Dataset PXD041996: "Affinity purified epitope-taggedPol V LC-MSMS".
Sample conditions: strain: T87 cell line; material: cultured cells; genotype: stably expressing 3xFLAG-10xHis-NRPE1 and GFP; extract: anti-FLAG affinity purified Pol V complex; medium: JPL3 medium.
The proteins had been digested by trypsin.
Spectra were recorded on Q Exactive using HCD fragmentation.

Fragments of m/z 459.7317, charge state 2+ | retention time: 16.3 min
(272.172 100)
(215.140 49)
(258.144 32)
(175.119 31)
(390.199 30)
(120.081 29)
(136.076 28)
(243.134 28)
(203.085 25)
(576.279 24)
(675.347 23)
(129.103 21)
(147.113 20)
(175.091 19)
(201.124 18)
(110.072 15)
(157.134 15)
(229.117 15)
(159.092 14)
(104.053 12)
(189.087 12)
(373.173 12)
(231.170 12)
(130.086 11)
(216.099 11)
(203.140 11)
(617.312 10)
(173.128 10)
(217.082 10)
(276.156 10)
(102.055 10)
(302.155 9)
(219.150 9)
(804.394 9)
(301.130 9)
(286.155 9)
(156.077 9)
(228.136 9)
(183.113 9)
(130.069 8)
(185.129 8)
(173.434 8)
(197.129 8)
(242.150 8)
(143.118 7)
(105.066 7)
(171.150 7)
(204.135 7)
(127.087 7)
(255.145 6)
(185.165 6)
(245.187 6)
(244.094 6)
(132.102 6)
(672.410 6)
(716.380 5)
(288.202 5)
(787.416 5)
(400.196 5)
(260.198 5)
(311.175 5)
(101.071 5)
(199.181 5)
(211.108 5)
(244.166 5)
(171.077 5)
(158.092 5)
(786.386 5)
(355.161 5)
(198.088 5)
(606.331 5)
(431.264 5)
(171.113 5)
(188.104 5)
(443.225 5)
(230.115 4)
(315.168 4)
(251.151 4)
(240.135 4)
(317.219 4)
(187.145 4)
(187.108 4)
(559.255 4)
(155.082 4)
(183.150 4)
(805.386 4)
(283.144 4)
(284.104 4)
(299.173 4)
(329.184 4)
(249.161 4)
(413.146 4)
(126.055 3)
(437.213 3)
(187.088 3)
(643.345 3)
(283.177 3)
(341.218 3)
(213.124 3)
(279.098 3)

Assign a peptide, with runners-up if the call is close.
MAVVMDPR - probable

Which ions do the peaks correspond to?
immonium M (104.053), y1-NH3 (158.092), a2 (175.091), y1 (175.119), b2 (203.085), y2-NH3 (255.145), y2 (272.172), b3 (302.155), y5 (617.312), y6 (716.380), y7 (787.416)

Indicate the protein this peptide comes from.
Zinc finger BED domain-containing protein DAYSLEEPER (HAT, Q9M2N5), residues 512 to 519 (not unique: other genes encoding it, 2).

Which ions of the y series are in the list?
y1, y2, y5, y6 and y7.